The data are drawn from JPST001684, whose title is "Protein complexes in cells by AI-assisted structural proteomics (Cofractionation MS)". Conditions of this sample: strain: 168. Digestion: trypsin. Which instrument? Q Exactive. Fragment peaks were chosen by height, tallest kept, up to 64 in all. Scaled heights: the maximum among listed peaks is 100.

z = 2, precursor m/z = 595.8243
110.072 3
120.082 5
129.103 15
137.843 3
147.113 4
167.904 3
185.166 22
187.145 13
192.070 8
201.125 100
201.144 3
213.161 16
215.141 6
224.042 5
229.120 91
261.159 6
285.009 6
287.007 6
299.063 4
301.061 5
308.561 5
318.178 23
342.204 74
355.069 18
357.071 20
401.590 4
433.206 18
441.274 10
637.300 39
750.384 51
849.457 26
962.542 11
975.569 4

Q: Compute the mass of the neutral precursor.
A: Computed: 1189.634 Da. Method: (m/z − 1.00728) × 2.

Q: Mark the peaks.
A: 147.113 (y1), 261.159 (y2), 318.178 (y3), 433.206 (y4), 637.300 (y6), 750.384 (y7), 849.457 (y8), 962.542 (y9), 229.120 (b2), 342.204 (b3), 441.274 (b4), 129.103 (y1-H2O), 201.125 (a2), 185.166 (internal LV-CO), 213.161 (internal LV), 120.082 (imm(F))

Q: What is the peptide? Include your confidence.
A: DILVIGFDGNK
Estimated probability: 99%

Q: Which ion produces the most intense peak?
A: What appears at m/z 201.125 is a2, namely the first 2 residues (DI), charge 1+, minus CO.

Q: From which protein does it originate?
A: Ribose import binding protein RbsB (rbsB, P36949), residues 242 to 252.

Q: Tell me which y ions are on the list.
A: y1, y2, y3, y4, y6, y7, y8 and y9.

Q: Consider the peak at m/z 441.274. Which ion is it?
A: The peak at m/z 441.274 is assigned to b4, which represents the first 4 residues (DILV), charge 1+.